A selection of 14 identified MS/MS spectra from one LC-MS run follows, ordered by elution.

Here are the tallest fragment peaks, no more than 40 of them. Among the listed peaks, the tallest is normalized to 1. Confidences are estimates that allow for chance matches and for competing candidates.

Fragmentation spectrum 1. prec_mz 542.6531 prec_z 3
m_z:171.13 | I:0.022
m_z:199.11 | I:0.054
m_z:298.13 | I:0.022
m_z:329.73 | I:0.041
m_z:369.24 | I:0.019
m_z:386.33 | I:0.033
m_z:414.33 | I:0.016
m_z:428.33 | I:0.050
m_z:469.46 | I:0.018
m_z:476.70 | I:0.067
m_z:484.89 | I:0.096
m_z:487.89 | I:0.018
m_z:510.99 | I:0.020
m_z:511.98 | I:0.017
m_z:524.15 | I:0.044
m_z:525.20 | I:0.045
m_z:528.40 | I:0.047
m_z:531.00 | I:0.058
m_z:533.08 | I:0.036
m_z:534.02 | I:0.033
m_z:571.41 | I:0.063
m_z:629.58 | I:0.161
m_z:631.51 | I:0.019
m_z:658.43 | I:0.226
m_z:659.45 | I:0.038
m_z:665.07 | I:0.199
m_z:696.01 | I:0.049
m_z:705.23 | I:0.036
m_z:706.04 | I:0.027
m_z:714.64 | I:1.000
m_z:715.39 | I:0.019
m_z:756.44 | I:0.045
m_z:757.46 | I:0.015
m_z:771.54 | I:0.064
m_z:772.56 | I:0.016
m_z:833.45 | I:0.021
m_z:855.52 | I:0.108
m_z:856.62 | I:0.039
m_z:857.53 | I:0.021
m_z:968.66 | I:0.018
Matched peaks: y5 571.41, y6 +S 658.43, y6^2 329.73, y7 +I 771.54, y7^2 386.33, y12^2 629.58, y13^2 +A 665.07, y14^2 +V 714.64, b2 +VV 199.11, b3 +V 298.13, b4 +A 369.24, b8 756.44, b9 +V 855.52, b9^2 428.33, b10 +I 968.66, b10^2 484.89, b11^2 +S 528.40, a2 171.13, y6 M+1 659.45, b8 M+1 757.46, y7 M+1 772.56, b9 M+1 856.62
Leading candidate: VVVAGSKDVISPVVEK (0.90)

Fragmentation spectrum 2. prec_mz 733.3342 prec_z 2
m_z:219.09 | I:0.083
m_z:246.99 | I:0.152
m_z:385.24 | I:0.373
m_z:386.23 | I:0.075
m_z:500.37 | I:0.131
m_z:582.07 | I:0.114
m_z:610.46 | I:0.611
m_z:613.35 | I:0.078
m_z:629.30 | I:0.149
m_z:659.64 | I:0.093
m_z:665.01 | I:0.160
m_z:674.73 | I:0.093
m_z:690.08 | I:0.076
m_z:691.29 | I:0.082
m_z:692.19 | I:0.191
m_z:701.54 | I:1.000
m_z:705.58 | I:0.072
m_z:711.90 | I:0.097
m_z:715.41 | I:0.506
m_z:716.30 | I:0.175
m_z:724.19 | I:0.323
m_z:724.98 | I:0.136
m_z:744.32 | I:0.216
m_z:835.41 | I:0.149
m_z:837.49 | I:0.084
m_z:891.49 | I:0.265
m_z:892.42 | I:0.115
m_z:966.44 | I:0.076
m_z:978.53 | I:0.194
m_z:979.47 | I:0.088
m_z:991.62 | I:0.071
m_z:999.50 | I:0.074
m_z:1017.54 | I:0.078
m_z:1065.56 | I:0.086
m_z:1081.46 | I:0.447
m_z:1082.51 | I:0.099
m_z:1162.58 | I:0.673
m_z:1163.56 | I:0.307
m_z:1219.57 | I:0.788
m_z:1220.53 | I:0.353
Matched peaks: y3 +PLR 385.24, y4 +D 500.37, y5 +E 629.30, y6 +D 744.32, y7 +F 891.49, y8 +S 978.53, y9 +S 1065.56, y10 +P 1162.58, y10^2 582.07, y11 +G 1219.57, y11^2 610.46, b2 +M(+15.99)V 246.99, b8 837.49, b9 +E 966.44, b10 +D 1081.46, a2 219.09, p-H2O^2 724.19, y3 M+1 386.23, y7 M+1 892.42, y8 M+1 979.47, b10 M+1 1082.51, y10 M+1 1163.56, y11 M+1 1220.53
Leading candidate: M(+15.99)VGPSSFDEDPLR (0.99)

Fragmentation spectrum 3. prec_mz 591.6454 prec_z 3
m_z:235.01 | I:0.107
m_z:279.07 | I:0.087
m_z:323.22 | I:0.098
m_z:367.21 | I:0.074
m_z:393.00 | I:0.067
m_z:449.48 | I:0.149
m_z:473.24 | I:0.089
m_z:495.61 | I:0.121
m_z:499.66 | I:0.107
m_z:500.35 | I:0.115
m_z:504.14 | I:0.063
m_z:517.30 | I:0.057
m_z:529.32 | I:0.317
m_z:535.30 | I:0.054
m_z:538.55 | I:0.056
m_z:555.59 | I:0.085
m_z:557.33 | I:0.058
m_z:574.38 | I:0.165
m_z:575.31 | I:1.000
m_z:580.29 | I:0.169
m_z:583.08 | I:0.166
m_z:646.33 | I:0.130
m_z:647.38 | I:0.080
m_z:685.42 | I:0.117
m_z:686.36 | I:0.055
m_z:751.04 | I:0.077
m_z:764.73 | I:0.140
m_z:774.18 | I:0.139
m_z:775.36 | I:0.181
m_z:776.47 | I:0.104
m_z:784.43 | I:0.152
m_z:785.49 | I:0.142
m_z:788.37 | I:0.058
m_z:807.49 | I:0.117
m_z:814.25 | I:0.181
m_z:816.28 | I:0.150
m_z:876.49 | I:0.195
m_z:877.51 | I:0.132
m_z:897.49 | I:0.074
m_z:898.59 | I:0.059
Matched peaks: y5 517.30, y6 +E 646.33, y7 +E 775.36, y8 +T 876.49, y9^2 +I 495.61, y16^2 816.28, b8 685.42, b9 +V 784.43, b9^2 393.00, b10 +I 897.49, b10^2 449.48, b11^2 +T 499.66, b16^2 764.73, b17^2 +V 814.25, y7 M+1 776.47, y8 M+1 877.51
Leading candidate: AAIDSGAVVITEEDGVVK (0.90)

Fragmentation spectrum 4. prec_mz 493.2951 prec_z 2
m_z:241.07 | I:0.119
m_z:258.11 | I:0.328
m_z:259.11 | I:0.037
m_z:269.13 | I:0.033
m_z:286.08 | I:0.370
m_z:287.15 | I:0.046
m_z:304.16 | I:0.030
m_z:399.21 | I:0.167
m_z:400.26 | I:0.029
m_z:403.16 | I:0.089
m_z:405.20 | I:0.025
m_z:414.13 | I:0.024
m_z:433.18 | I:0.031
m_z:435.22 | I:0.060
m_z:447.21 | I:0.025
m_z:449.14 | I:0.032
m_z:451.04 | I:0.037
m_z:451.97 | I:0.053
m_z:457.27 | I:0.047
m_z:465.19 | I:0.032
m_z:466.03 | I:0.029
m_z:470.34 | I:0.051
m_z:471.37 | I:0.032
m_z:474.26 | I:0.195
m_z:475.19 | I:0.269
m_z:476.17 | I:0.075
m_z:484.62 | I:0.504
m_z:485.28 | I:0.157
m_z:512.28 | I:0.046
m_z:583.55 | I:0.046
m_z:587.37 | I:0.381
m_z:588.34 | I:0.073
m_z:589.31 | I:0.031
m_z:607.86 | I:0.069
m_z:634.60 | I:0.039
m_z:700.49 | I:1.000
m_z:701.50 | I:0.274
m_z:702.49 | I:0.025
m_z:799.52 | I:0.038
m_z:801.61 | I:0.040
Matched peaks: y2 +ER 304.16, y3 +V 403.16, y4 +A 474.26, y5 +I 587.37, y6 +I 700.49, y7 +V 799.52, b2 +WV 286.08, b3 +I 399.21, b4 +I 512.28, y4-NH3 457.27, a2 258.11, p-H2O^2 484.62, y5 M+1 588.34, y6 M+1 701.50
Leading candidate: WVIIAVER (0.99)

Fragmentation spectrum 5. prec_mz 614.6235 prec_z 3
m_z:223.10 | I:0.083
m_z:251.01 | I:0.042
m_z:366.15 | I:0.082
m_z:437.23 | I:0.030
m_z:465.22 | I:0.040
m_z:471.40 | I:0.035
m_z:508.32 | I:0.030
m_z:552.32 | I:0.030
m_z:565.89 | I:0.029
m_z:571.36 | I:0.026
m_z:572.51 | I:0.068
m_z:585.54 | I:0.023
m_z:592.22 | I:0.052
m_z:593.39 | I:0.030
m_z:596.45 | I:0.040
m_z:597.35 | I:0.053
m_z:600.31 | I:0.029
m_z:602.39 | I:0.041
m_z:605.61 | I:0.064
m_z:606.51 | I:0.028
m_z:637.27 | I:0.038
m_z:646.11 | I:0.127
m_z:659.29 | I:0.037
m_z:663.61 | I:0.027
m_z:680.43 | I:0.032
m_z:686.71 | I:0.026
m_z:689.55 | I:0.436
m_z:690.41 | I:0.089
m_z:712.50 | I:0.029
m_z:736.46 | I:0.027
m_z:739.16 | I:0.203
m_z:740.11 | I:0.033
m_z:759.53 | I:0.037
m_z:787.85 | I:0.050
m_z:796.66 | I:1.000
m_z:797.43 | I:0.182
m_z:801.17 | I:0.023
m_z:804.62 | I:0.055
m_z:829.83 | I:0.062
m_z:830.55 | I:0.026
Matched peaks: y10^2 572.51, y11^2 +F 646.11, y12^2 +S 689.55, y13^2 +V 739.16, y14^2 +D 796.66, b2 +SY 251.01, b3 +D 366.15, b4 +V 465.22, b5 +S 552.32, a2 223.10
Leading candidate: SYDVSFINFNGTNAHR (0.90)

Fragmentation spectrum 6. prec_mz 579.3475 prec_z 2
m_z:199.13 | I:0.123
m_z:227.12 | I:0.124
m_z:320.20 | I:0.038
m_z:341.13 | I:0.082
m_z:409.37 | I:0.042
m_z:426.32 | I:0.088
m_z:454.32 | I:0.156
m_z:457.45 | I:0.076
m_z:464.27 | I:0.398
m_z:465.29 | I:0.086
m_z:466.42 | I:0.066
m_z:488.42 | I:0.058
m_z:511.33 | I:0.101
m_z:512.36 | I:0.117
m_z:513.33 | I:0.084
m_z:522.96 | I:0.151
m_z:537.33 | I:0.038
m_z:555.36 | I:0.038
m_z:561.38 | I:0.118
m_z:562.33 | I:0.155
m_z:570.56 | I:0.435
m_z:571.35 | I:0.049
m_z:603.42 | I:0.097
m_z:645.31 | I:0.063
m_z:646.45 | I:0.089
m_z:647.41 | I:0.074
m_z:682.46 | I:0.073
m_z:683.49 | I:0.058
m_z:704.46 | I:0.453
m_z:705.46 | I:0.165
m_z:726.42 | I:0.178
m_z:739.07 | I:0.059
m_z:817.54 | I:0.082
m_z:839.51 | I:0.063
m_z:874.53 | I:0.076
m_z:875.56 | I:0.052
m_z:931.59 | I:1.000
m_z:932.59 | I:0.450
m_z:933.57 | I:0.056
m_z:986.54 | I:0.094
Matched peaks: y4 488.42, y5 +D 603.42, y6 +T 704.46, y7 +L 817.54, y7^2 409.37, y8 +G 874.53, y9 +G 931.59, y10^2 +L 522.96, b2 +LL 227.12, b4 +GG 341.13, b5 +L 454.32, b6 +T 555.36, y9-H2O^2 457.45, b6-H2O 537.33, a2 199.13, a5 426.32, p-H2O^2 570.56, y6 M+1 705.46, y8 M+1 875.56, y9 M+1 932.59
Leading candidate: LLGGLTDTLVR (0.99)

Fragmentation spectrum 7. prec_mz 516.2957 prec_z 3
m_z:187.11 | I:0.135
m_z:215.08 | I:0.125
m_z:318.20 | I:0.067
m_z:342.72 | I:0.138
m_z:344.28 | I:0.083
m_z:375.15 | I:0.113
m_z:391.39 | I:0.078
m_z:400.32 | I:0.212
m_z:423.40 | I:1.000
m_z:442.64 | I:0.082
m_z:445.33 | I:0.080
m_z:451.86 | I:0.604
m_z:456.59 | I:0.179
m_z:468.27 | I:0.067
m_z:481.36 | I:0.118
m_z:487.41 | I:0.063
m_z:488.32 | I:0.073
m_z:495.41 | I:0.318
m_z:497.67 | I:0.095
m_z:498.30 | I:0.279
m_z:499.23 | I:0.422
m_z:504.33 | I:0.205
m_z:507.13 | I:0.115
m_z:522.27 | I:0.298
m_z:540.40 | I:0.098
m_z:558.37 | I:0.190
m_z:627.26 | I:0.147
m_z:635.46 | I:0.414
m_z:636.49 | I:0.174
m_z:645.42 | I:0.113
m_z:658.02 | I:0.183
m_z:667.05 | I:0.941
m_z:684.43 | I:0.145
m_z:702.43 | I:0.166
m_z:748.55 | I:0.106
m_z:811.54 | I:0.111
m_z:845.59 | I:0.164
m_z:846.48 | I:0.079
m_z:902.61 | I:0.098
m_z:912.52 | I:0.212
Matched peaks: y4 522.27, y5 +I 635.46, y5^2 318.20, y6 +L 748.55, y7 +P 845.59, y7^2 423.40, y8 +G 902.61, y8^2 451.86, y9^2 +S 495.41, y12^2 +TEI 667.05, b2 +TI 215.08, b4 +TE 445.33, b5 +I 558.37, b6 +S 645.42, b7 +G 702.43, b8^2 +P 400.32, b9 +L 912.52, y12-H2O^2 658.02, b5-H2O 540.40, b7-H2O 684.43, b7-H2O^2 342.72, b8-H2O^2 391.39, a2 187.11, y3 or y6^2 375.15, y4-H2O or b10-H2O^2 504.33, y7 M+1 846.48
Leading candidate: TITEISGPLIFVEK (0.99)

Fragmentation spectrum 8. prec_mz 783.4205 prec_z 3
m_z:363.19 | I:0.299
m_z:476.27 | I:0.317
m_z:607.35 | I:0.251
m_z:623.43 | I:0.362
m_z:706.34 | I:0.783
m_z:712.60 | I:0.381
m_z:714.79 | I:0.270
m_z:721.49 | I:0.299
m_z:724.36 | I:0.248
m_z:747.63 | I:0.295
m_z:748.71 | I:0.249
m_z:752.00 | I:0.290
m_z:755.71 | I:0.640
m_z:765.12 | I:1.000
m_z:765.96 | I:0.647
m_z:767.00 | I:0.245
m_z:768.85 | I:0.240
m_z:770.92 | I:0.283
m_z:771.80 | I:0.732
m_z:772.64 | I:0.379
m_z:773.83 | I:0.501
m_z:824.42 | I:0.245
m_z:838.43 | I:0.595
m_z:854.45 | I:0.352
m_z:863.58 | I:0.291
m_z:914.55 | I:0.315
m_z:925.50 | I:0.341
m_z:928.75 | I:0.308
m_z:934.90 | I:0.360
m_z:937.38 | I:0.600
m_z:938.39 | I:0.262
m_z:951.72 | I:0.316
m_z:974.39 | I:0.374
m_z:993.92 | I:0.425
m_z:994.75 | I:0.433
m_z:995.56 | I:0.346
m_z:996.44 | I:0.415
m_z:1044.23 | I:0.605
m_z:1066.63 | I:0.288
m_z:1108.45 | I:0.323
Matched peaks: y3 +TSR 363.19, y4 +L 476.27, y5 +F 623.43, y6 +T 724.36, y7 +N 838.43, y8 +V 937.38, y9 +E 1066.63, y13^2 712.60, y14^2 +L 768.85, b9 925.50, b10 +A 996.44, b14^2 706.34, b17^2 +VNT 863.58, b19^2 +FL 993.92, b20^2 +T 1044.23, b15^2 or b7 755.71, y16^2 or b17-H2O^2 854.45, y8 M+1 938.39
Leading candidate: KIAEEALGLATGQEVNTFLTSR (0.99)

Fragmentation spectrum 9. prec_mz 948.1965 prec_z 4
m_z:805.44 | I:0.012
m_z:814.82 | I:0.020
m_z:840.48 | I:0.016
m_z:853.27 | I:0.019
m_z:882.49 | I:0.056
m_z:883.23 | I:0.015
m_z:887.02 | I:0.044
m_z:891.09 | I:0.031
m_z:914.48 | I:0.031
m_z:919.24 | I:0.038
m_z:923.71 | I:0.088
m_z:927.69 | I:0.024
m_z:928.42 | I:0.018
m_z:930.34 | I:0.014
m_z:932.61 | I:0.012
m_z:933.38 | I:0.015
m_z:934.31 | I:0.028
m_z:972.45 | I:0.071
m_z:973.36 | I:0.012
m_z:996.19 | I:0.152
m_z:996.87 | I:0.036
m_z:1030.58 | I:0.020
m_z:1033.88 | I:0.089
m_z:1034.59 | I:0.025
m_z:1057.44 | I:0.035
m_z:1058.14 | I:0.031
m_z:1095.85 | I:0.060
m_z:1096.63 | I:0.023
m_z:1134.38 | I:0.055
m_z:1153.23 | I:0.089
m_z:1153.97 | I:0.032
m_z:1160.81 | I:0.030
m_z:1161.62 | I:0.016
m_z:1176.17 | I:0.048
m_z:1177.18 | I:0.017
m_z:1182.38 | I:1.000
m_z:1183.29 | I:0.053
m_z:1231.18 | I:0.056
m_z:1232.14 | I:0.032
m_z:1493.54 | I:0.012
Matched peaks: y9 1030.58, y26^3 1033.88, y30^3 1153.23, y25^3 or b26^3 996.19
Leading candidate: VFSGDDALADEIDDQYKIDINKM(+15.99)FPEDQAETLK (0.99)

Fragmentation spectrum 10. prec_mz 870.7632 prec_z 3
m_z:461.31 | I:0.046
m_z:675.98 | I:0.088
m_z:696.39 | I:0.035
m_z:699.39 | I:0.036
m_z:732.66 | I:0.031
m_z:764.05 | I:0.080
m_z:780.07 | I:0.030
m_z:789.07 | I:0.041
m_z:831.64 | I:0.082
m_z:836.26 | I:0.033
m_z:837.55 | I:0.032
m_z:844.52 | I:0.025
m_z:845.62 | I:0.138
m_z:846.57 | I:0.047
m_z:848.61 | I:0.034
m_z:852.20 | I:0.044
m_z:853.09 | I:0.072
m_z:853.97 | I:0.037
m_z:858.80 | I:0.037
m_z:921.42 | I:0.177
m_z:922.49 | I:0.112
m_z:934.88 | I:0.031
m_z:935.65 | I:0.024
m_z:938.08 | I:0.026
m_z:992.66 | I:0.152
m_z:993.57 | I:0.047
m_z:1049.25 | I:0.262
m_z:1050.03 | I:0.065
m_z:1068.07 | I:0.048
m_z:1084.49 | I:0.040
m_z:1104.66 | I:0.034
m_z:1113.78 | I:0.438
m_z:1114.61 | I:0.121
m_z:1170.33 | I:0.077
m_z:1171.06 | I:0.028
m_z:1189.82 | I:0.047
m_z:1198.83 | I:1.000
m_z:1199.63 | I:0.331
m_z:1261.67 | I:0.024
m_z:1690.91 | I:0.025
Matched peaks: y6 696.39, y8 +PQ 921.42, y8^2 461.31, y9 +Y 1084.49, y11^2 +HE 675.98, y12^2 +L 732.66, y13^2 +L 789.07, y15^2 +EY 934.88, y16^2 +D 992.66, y17^2 +L 1049.25, y18^2 +E 1113.78, y19^2 +L 1170.33, y20^2 +G 1198.83, b12^2 699.39, b13^2 +E 764.05, b14^2 +Y 845.62, b18^2 1068.07, y13-H2O^2 780.07, y18-H2O^2 1104.66, y8 M+1 922.49
Leading candidate: TLGLELDEYLLHEYPQGYSVDR (0.99)

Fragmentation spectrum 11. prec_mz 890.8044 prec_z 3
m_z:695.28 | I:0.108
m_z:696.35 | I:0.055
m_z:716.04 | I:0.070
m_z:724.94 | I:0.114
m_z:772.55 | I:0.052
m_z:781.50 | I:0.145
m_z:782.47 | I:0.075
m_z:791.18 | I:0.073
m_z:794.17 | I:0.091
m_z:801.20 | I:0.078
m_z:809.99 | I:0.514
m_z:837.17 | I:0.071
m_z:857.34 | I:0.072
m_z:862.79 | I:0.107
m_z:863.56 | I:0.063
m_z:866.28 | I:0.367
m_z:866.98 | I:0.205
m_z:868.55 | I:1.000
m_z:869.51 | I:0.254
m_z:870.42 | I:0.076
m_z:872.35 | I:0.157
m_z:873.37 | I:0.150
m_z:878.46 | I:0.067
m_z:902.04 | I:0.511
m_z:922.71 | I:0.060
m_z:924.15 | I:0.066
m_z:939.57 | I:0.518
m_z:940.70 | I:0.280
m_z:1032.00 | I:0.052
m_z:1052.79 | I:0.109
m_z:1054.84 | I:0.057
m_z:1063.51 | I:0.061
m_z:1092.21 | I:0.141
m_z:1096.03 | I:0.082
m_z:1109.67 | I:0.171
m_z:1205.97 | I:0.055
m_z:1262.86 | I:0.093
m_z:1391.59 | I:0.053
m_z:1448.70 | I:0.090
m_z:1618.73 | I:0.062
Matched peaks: y8 868.55, y9 +A 939.57, y10 +I 1052.79, y11 +G 1109.67, b7 695.28, b13 1391.59, b14 +G 1448.70, b14^2 724.94, b15^2 +L 781.50, b16 +G 1618.73, b16^2 809.99, b17^2 +I 866.28, b18^2 +A 902.04, b22^2 1092.21, b25^2 +DIL 1262.86, b11-H2O 1063.51, b14-H2O^2 716.04, b15-H2O^2 772.55, b17-H2O^2 857.34, y8 M+1 869.51, y9 M+1 940.70
Leading candidate: TPQEPAASPDSFYGLGIAPGILDILK (0.90)

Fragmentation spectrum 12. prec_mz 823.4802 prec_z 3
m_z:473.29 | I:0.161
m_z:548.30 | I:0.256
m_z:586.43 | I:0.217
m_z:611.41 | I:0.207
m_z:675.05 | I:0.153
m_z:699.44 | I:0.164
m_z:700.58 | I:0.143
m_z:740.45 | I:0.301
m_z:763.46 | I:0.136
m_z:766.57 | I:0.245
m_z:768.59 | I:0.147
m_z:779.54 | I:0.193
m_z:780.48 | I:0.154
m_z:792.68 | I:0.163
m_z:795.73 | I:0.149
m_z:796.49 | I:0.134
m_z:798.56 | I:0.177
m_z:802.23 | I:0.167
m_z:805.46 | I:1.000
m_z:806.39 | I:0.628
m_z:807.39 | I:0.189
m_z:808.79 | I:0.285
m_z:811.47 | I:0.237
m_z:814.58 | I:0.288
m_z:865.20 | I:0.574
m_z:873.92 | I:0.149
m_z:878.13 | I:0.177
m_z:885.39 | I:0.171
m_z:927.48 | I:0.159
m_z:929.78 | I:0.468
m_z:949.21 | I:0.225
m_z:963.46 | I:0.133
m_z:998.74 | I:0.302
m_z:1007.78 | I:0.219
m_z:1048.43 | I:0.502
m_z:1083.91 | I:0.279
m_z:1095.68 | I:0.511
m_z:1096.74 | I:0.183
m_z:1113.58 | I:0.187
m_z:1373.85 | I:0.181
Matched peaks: y4 473.29, y5 +I 586.43, y6 +L 699.44, y7 +V 798.56, y10 +PSL 1095.68, y15^2 865.20, y16^2 +E 929.78, y18^2 +GV 1007.78, b6 611.41, b7 +E 740.45, b10 +PYL 1113.58, b12 +LM(+15.99) 1373.85, b14^2 +PS 779.54, b16^2 +LV 885.39, b19^2 +LIV 1048.43, b20^2 +A 1083.91, y9 or b18^2 998.74, y10 M+1 1096.74
Leading candidate: LIDIGVEPYLLM(+15.99)PSLVLIVAQR (0.90)

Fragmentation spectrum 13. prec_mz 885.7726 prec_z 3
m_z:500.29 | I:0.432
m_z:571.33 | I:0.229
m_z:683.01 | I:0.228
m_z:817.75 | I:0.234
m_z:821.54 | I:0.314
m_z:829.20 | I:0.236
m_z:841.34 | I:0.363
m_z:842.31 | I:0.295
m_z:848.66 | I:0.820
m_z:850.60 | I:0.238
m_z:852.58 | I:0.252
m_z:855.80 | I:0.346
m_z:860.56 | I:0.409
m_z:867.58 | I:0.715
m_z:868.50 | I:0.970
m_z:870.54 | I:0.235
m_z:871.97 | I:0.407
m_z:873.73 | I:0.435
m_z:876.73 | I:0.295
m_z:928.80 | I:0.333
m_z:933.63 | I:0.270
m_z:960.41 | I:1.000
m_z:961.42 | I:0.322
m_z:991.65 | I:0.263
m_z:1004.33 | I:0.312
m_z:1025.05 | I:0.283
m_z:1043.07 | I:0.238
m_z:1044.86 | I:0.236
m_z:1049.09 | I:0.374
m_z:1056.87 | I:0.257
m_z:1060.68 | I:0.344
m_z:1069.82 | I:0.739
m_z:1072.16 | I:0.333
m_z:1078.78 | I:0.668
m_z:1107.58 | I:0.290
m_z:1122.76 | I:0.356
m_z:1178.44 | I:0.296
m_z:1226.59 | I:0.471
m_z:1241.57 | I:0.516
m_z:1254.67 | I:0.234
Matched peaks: y4 500.29, y5 +A 571.33, y8 +DSS 860.56, y15^2 848.66, y17^2 +GI 933.63, y19^2 +FV 1056.87, b8 960.41, b18^2 1043.07, b19^2 +A 1078.78, b22^2 +PEV 1241.57, y22-H2O^2 1254.67, b8 M+1 961.42
Leading candidate: EIDWFVGISDYPFLIDSSAPEVR (0.90)

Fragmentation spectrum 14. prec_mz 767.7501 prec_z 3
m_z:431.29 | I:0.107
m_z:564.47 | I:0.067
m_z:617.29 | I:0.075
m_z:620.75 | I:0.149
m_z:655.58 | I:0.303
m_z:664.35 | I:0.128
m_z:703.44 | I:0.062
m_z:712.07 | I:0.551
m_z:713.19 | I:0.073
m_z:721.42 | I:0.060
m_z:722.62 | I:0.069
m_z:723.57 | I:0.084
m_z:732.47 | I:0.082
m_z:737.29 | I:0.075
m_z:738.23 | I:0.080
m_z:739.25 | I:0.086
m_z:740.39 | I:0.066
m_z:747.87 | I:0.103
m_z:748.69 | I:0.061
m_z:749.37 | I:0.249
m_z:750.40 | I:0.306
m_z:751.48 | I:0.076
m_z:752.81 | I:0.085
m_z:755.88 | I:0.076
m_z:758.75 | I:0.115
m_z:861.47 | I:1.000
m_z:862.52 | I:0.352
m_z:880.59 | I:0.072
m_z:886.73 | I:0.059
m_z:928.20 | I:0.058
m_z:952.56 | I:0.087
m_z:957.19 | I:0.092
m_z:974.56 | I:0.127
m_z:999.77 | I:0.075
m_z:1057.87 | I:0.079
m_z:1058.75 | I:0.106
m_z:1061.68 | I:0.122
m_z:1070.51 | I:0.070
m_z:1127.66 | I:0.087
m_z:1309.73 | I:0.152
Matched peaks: y5 617.29, y7 +PF 861.47, y7^2 431.29, y8 +L 974.56, y9 +S 1061.68, b10 1070.51, b11 +G 1127.66, b11^2 564.47, b12^2 +L 620.75, b19^2 999.77, y17-H2O^2 928.20, b13-H2O 1309.73, b13-H2O^2 655.58, b14-H2O^2 712.07, y7 M+1 862.52
Leading candidate: SVIENLTEAIGLSLPFELAER (0.90)

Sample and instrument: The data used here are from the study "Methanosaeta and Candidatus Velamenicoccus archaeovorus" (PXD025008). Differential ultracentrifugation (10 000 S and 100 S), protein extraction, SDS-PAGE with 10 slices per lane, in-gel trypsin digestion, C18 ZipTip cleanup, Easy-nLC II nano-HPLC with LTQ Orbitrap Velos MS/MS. Conditions of this sample: run type: fraction series; organism: Methanosaeta and Candidatus Velamenicoccus archaeovorus (enrichment culture); material: cells; medium: methanogenic medium with limonene as carbon source; fraction: gel slice 01. Enzyme used for proteolysis: trypsin. The instrument was LTQ Orbitrap Velos, and the fragmentation method was CID. Expect fragment mass errors of up to 0.5 m/z.